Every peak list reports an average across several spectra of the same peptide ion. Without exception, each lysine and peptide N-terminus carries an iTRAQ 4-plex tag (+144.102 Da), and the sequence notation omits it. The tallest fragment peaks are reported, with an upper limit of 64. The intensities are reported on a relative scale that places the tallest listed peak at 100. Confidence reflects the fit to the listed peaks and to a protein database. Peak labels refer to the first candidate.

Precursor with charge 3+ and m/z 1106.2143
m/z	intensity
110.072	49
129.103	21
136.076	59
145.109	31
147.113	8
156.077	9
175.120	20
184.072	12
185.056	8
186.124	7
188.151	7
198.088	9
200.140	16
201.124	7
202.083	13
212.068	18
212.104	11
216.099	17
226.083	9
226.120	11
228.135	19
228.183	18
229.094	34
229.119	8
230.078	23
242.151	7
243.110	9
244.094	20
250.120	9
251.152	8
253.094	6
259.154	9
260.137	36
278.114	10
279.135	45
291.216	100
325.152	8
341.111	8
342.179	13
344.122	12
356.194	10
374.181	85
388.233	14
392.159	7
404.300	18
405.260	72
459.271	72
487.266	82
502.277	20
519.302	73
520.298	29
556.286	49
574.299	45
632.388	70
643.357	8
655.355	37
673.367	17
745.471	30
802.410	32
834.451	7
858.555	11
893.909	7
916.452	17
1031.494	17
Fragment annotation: 291.216 [y(1) +K] | 405.260 [y(2) +N] | 519.302 [y(3) +N] | 632.388 [y(4) +I] | 745.471 [y(5) +I] | 858.555 [y(6) +L] | 834.451 [y(13)^2+] | 260.137 [b(1) +D] | 374.181 [b(2) +N] | 487.266 [b(3) +I] | 574.299 [b(4) +S] | 673.367 [b(5) +V] | 802.410 [b(6) +E] | 916.452 [b(7) +N] | 893.909 [b(14)^2+] | 388.233 [y(2)-NH3] | 502.277 [y(3)-NH3] | 556.286 [b(4)-H2O] | 655.355 [b(5)-H2O] | 459.271 [a(3)] | 198.088 [internal TN-H2O] | 200.140 [internal NI-CO] | 201.124 [internal IS] | 202.083 [internal ND-CO] | 216.099 [internal TN] | 226.083 [internal EN-H2O] | 228.135 [internal NI] | 229.094 [internal NN] | 229.119 [internal VE] | 230.078 [internal ND] | 244.094 [internal EN] | 250.120 [internal NY-CO] | 251.152 [internal HL] | 253.094 [internal DH] | 278.114 [internal NY] | 342.179 [internal INN] | 344.122 [internal NND] | 392.159 [internal NNY] | 110.072 [imm(H)] | 136.076 [imm(Y)] | 145.109 [intact tag] | 520.298 [y(3) 13C]
Matches: {"DNISVENNYINNDHLDDTNNLIINNK": "secure"}
Modified residues: only the fixed ones
Elemental formula: C134[13C]6H222N40[15N]2O51

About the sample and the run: The sample was sourced from Plasmodium falciparum. Fragmentation was carried out by HCD.